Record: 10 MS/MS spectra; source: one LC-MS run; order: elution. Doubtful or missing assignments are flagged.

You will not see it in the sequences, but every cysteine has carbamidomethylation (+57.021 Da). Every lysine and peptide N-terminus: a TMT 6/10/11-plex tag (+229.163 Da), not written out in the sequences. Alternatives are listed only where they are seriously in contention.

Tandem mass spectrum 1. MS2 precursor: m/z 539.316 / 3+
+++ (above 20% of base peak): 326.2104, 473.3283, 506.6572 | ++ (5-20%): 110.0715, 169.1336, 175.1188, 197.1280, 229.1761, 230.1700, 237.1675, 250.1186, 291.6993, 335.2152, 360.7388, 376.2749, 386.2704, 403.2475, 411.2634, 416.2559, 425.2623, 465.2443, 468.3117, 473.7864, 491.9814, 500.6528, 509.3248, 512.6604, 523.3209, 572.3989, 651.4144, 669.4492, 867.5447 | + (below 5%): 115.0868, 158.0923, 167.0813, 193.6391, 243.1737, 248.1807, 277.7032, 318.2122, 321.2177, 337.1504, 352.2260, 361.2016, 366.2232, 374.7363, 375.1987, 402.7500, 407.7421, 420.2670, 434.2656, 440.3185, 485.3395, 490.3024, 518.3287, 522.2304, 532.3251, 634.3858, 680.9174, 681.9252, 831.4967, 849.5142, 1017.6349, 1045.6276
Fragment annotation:
376.2749 → y1 +K
473.3283 → y2 +P
237.1675 → y2²⁺
572.3989 → y3 +V
669.4492 → y4 +P
867.5447 → y6 +PT
386.2704 → b1 +R
193.6391 → b1²⁺
485.3395 → b2 +V
243.1737 → b2²⁺
291.6993 → b3²⁺ +P
375.1987 → b4²⁺ +S[Phospho]
468.3117 → b2-NH3
651.4144 → b4-H3PO4
326.2104 → b4-H3PO4²⁺
374.7363 → b5-H3PO4²⁺
849.5142 → b6-H3PO4
425.2623 → b6-H3PO4²⁺
465.2443 → b6-H2O²⁺
473.7864 → b7-H3PO4²⁺
1045.6276 → b8-H3PO4
523.3209 → b8-H3PO4²⁺
506.6572 → p-H3PO4³⁺
169.1336 → internal VP-CO
197.1280 → internal VP
230.1700 → whole tag
Proposed peptides:
- RVPS[Phospho]PTPVPK	0.99
Order not fixed by the main ion series: P5-T6

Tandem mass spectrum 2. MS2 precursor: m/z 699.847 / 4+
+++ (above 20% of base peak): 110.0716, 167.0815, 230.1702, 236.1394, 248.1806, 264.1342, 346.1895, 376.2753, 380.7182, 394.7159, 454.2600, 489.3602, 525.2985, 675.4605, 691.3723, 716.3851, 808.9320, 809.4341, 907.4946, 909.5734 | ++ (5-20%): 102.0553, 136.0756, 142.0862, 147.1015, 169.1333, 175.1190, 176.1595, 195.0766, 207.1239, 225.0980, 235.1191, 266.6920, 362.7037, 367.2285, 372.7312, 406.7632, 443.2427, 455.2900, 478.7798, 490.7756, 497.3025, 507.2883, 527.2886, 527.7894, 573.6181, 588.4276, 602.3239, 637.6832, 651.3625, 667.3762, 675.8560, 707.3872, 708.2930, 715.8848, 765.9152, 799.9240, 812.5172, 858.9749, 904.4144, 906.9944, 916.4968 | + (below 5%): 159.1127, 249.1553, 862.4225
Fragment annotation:
376.2753 → y1 +K
489.3602 → y2 +L
588.4276 → y3 +V
675.4605 → y4 +S
812.5172 → y5 +H
406.7632 → y5²⁺
909.5734 → y6 +P
455.2900 → y6²⁺
367.2285 → b1 +H
454.2600 → b2 +S
525.2985 → b3 +A
715.8848 → y11-H3PO4²⁺
808.9320 → y13-H3PO4²⁺
906.9944 → y15-H3PO4²⁺
507.2883 → b3-H2O
691.3723 → b5-H3PO4
346.1895 → b5-H3PO4²⁺
394.7159 → b6-H3PO4²⁺
443.2427 → b7-H3PO4²⁺
497.3025 → a3
207.1239 → internal HP-CO
225.0980 → internal HS
235.1191 → internal HP
102.0553 → imm. E
110.0716 → imm. H
230.1702 → whole tag
809.4341 → y13-H3PO4²⁺ 13C
Proposed peptides:
- HSAPS[Phospho]PPVSVGS[Phospho]EEHPHSVLK	0.90
- HSAPS[Phospho]PPVS[Phospho]VGSEEHPHSVLK	0.10
Order not fixed by the main ion series: P4-H15

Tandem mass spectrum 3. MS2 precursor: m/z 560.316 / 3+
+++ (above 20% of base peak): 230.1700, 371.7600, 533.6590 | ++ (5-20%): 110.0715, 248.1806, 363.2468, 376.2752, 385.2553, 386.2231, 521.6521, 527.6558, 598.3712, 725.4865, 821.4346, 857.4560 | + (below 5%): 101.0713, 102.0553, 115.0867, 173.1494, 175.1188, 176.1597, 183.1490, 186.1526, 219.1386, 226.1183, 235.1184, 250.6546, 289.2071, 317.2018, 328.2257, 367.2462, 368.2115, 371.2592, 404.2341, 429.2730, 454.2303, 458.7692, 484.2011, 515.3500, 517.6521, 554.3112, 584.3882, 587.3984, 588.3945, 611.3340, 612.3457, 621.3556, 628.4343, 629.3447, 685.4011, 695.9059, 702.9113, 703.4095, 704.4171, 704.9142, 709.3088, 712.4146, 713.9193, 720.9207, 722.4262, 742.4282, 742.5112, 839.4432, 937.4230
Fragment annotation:
376.2752 → y1 +K
742.5112 → y4 +PLR
371.7600 → y4²⁺
429.2730 → y5²⁺ +D
598.3712 → y8²⁺ +PQL
317.2018 → b1 +S
484.2011 → b2 +S[Phospho]
709.3088 → b4 +PQ
937.4230 → b6 +LD
515.3500 → y2-NH3
628.4343 → y3-NH3
725.4865 → y4-NH3
363.2468 → y4-NH3²⁺
386.2231 → b2-H3PO4
611.3340 → b4-H3PO4
839.4432 → b6-H3PO4
289.2071 → a1
527.6558 → p-H3PO4³⁺
554.3112 → p-H2O³⁺
226.1183 → internal PQ
367.2462 → internal PLR
454.2303 → internal PQLD
101.0713 → imm. Q
230.1700 → whole tag
Proposed peptides:
- SS[Phospho]PQLDPLRK	0.99
Order not fixed by the main ion series: P3-Q4, P7-R9

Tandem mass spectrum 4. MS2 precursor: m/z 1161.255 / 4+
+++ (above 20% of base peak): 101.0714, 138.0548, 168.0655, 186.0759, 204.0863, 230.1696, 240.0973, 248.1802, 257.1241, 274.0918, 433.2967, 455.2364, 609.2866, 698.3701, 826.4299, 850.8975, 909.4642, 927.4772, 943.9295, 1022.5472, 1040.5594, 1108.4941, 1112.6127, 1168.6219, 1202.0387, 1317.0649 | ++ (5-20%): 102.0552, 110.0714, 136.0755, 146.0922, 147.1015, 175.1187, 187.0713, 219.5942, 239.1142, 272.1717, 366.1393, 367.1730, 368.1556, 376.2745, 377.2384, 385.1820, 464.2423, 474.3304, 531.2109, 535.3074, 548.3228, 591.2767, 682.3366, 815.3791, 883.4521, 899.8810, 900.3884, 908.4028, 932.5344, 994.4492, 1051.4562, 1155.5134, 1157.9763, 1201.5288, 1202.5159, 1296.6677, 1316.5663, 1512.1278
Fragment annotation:
376.2745 → y1 +K
433.2967 → y2 +G
548.3228 → y3 +D
932.5344 → y6 +RVE
377.2384 → b1 +F
535.3074 → b3 +TG
698.3701 → b4 +Y
826.4299 → b5 +Q
927.4772 → b6 +T
1040.5594 → b7 +I
1168.6219 → b8 +Q
1296.6677 → b9 +Q
899.8810 → y14-H3PO4²⁺
909.4642 → b6-H2O
1022.5472 → b7-H2O
385.1820 → internal QQQ
101.0714 → imm. Q
102.0552 → imm. E
136.0755 → imm. Y
230.1696 → whole tag
900.3884 → y14-H3PO4²⁺ 13C
Proposed peptides:
- FTGYQTIQQQSSSETEGEGGNTADAS[Phospho]S[Phospho]EEEGDRVEDGK	0.15
- FTGYQTIQQQS[Phospho]SSETEGEGGNTADAS[Phospho]SEEEGDRVEDGK	0.05
- FTGYQTIQQQS[Phospho]SSETEGEGGNTADASS[Phospho]EEEGDRVEDGK	0.05
- FTGYQTIQQQSS[Phospho]SETEGEGGNTADAS[Phospho]SEEEGDRVEDGK	0.05
- none of these	0.70

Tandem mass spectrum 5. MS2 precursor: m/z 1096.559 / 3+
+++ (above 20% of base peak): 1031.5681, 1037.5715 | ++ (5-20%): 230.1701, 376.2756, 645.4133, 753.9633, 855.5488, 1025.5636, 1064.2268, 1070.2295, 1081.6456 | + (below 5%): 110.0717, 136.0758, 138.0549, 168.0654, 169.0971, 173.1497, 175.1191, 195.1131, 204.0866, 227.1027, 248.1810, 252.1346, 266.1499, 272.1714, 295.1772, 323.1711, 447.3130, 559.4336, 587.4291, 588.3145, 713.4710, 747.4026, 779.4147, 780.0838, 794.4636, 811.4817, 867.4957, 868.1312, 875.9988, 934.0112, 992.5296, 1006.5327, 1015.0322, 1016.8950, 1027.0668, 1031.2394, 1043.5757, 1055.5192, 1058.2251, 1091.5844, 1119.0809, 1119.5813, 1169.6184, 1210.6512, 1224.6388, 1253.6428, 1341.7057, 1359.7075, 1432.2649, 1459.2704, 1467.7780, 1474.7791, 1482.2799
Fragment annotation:
376.2756 → y1 +K
447.3130 → y2 +A
645.4133 → y4 +PT
855.5488 → y6 +PL
1081.6456 → y8 +PE
753.9633 → y12²⁺
811.4817 → y13²⁺ +D
875.9988 → y14²⁺ +E
587.4291 → b1 +K
713.4710 → b3-H3PO4
559.4336 → a1
230.1701 → whole tag
Proposed peptides:
- KGS[Phospho]S[Phospho]EESVDEDRGLVPEPLPTAK	0.35
- KGS[Phospho]SEES[Phospho]VDEDRGLVPEPLPTAK	0.35
- KGSS[Phospho]EES[Phospho]VDEDRGLVPEPLPTAK	0.20

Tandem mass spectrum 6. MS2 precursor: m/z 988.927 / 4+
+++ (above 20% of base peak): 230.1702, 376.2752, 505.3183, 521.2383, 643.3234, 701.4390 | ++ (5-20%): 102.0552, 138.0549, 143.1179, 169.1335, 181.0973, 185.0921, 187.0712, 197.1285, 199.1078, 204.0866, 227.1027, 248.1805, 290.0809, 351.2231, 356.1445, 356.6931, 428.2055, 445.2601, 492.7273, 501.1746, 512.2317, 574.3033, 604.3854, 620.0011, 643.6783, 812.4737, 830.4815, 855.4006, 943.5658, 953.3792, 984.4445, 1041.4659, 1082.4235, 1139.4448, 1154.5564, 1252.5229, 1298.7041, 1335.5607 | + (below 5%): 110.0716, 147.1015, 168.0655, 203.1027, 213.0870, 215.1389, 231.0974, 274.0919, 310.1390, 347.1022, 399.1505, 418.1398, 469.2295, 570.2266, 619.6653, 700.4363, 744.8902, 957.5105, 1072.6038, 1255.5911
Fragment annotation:
376.2752 → y1 +K
505.3183 → y2 +E
604.3854 → y3 +V
701.4390 → y4 +P
351.2231 → y4²⁺
830.4815 → y5 +E
943.5658 → y6 +L
1072.6038 → y7 +E
1298.7041 → y9 +PE
445.2601 → b3 +GSA
574.3033 → b4 +E
953.3792 → b7 +S[Phospho]PD
1082.4235 → b8 +E
1139.4448 → b9 +G
1252.5229 → b10 +I
812.4737 → y5-H2O
643.3234 → b5-H3PO4
855.4006 → b7-H3PO4
984.4445 → b8-H3PO4
1041.4659 → b9-H3PO4
1154.5564 → b10-H3PO4
1255.5911 → b11-H3PO4
1335.5607 → b11-H2O
169.1335 → internal PV-CO
185.0921 → internal PD-CO
187.0712 → internal EG
197.1285 → internal PV
199.1078 → internal PE-CO
203.1027 → internal TT
213.0870 → internal PD
215.1389 → internal IT
227.1027 → internal PE
231.0974 → internal TE
290.0809 → internal EC
347.1022 → internal GEC
356.1445 → internal PEE
399.1505 → internal PDEG
418.1398 → internal CEQ
469.2295 → internal PEEL
512.2317 → internal PDEGI
102.0552 → imm. E
230.1702 → whole tag
Proposed peptides:
- GSAES[Phospho]PDEGITTTEGEGECEQT[Phospho]PEELEPVEK	0.45
- GSAES[Phospho]PDEGIT[Phospho]TTEGEGECEQTPEELEPVEK	0.20
- GSAES[Phospho]PDEGITTT[Phospho]EGEGECEQTPEELEPVEK	0.15
- GSAES[Phospho]PDEGITT[Phospho]TEGEGECEQTPEELEPVEK	0.15

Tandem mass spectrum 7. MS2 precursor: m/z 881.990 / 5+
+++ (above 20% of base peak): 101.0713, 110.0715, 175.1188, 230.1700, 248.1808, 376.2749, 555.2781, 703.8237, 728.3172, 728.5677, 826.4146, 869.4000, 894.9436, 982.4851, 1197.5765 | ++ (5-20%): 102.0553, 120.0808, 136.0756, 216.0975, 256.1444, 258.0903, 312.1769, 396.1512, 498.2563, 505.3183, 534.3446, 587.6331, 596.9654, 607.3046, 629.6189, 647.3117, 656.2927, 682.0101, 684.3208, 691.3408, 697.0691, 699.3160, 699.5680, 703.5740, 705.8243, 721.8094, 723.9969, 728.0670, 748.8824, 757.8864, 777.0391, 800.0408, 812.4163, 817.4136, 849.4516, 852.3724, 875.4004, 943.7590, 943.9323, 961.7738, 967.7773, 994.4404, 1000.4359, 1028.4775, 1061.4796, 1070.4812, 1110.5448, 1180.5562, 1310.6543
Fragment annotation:
175.1188 → y1 +R
312.1769 → y2 +H
498.2563 → y3 +W
555.2781 → y4 +G
684.3208 → y5 +E
869.4000 → y7 +GQ
982.4851 → y8 +L
1110.5448 → y9 +Q
1197.5765 → y10 +S
1310.6543 → y11 +L
656.2927 → b9²⁺
705.8243 → b10²⁺ +V
875.4004 → b13²⁺ +TTH
943.9323 → b14²⁺ +H
629.6189 → b14³⁺
723.9969 → b16³⁺ +PW
852.3724 → y7-NH3
1180.5562 → y10-NH3
647.3117 → y11-NH3²⁺
607.3046 → b9-H3PO4²⁺
757.8864 → b12-H3PO4²⁺
826.4146 → b13-H3PO4²⁺
894.9436 → b14-H3PO4²⁺
216.0975 → internal SQ
258.0903 → internal PC
101.0713 → imm. Q
102.0553 → imm. E
110.0715 → imm. H
230.1700 → whole tag
Proposed peptides:
- S[Phospho]ASQDRLEDVTTHHPWPCSTS[Phospho]QDALSQLGQEGWHR	0.30
- S[Phospho]ASQDRLEDVTTHHPWPCS[Phospho]TSQDALSQLGQEGWHR	0.30
- S[Phospho]ASQDRLEDVTTHHPWPCST[Phospho]SQDALSQLGQEGWHR	0.15
- SAS[Phospho]QDRLEDVTTHHPWPCSTS[Phospho]QDALSQLGQEGWHR	0.10
- none of these	0.15

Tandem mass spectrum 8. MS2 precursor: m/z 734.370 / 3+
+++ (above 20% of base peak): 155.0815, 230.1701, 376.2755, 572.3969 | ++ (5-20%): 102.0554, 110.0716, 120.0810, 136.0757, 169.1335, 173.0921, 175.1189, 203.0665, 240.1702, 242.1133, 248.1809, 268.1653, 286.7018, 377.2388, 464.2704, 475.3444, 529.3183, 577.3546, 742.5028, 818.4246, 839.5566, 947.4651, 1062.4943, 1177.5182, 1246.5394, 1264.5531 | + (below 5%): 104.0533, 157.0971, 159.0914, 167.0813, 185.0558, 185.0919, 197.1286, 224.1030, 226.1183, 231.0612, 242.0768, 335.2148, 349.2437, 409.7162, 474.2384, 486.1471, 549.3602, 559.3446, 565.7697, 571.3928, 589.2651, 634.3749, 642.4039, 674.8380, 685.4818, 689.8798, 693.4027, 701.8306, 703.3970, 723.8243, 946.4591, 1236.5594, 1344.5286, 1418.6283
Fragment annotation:
376.2755 → y1 +K
475.3444 → y2 +V
572.3969 → y3 +P
286.7018 → y3²⁺
685.4818 → y4 +L
742.5028 → y5 +G
839.5566 → y6 +P
377.2388 → b1 +F
464.2704 → b2 +S
577.3546 → b3 +I
634.3749 → b4 +G
559.3446 → b3-H2O
703.3970 → b5-H3PO4
818.4246 → b6-H3PO4
947.4651 → b7-H3PO4
1062.4943 → b8-H3PO4
1177.5182 → b9-H3PO4
1264.5531 → b10-H3PO4
1344.5286 → b10-H2O
1418.6283 → b12-H3PO4
349.2437 → a1
549.3602 → a3
155.0815 → internal PG
157.0971 → internal SP-CO
167.0813 → internal SP-H2O
169.1335 → internal PV-CO
185.0558 → internal DS-H2O
185.0919 → internal SP
197.1286 → internal PV
203.0665 → internal DS
224.1030 → internal SPG-H2O
231.0612 → internal DD
242.1133 → internal SPG
268.1653 → internal PGL
102.0554 → imm. E
120.0810 → imm. F
230.1701 → whole tag
Proposed peptides:
- FSIGS[Phospho]DEDDSPGLPVK	0.99
Order not fixed by the main ion series: S5-S10

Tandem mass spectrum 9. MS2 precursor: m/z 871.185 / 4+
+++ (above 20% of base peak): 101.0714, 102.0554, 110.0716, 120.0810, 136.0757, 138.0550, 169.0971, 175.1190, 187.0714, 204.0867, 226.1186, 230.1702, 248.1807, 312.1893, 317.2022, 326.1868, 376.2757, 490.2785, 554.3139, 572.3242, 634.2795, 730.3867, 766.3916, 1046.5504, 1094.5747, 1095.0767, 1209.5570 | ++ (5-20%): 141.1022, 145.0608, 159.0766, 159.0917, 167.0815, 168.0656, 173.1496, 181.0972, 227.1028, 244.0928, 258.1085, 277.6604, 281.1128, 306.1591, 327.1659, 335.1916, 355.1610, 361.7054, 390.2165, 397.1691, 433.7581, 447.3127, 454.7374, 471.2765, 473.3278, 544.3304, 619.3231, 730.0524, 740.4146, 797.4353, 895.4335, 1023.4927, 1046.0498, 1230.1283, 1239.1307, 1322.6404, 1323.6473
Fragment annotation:
175.1190 → y1 +R
306.1591 → y2 +M
490.2785 → y4 +AL
619.3231 → y5 +E
766.3916 → y6 +F
895.4335 → y7 +E
1023.4927 → y8 +Q
1209.5570 → y10 +GE
1322.6404 → y11 +I
1046.0498 → y15²⁺
1094.5747 → y16²⁺ +P
730.0524 → y16³⁺
317.2022 → b1 +S
471.2765 → b3 +PG
572.3242 → b4 +T
740.4146 → b6 +PA
797.4353 → b7 +G
554.3139 → b4-H2O
544.3304 → a4
226.1186 → internal PAG
244.0928 → internal GEG
258.1085 → internal AGE
327.1659 → internal GTPA
355.1610 → internal PAGE
101.0714 → imm. Q
102.0554 → imm. E
120.0810 → imm. F
159.0917 → imm. W
230.1702 → whole tag
730.3867 → y16³⁺ 13C
1046.5504 → y15²⁺ 13C
1095.0767 → y16²⁺ 13C
1323.6473 → y11 13C
Proposed peptides:
- SPGTPAGEGSGS[Phospho]PPKWQIGEQEFEALMR	0.75
- SPGTPAGEGS[Phospho]GSPPKWQIGEQEFEALMR	0.25

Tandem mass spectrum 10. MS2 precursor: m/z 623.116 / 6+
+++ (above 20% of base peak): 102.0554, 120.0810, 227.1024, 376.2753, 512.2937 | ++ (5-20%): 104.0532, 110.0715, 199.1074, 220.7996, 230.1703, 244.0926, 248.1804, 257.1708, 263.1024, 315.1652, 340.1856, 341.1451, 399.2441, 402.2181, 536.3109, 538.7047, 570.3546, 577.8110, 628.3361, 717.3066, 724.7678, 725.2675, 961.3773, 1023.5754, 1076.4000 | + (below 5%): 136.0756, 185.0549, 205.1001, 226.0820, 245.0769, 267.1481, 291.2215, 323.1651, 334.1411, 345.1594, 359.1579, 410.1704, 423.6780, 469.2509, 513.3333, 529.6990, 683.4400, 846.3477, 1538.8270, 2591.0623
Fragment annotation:
376.2753 → y1 +K
513.3333 → y2 +H
257.1708 → y2²⁺
570.3546 → y3 +G
683.4400 → y4 +L
399.2441 → y5²⁺ +N
1023.5754 → y7 +PE
512.2937 → y7²⁺
577.8110 → y8²⁺ +M
628.3361 → y9²⁺ +T
402.2181 → b2 +GD
717.3066 → b5-H3PO4
846.3477 → b6-H3PO4
961.3773 → b7-H3PO4
1076.4000 → b8-H3PO4
199.1074 → internal PE-CO
226.0820 → internal EN-H2O
227.1024 → internal PE
244.0926 → internal EN
245.0769 → internal DE
263.1024 → internal FD
334.1411 → internal FDA
340.1856 → internal PEI
341.1451 → internal PEN
410.1704 → internal FFD
102.0554 → imm. E
104.0532 → imm. M
110.0715 → imm. H
120.0810 → imm. F
230.1703 → whole tag
Proposed peptides:
- GDMS[Phospho]DEDDENEFFDAPEIITMPENLGHK	0.90
Order not fixed by the main ion series: G1-D2, M3-I19, P22-E23

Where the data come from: Sample species: Mus musculus. Conditions of this sample: method: TMT labelled, phosphopeptide enrichment, LC-MS/MS. The digestion used trypsin. Note that fragmentation was by HCD.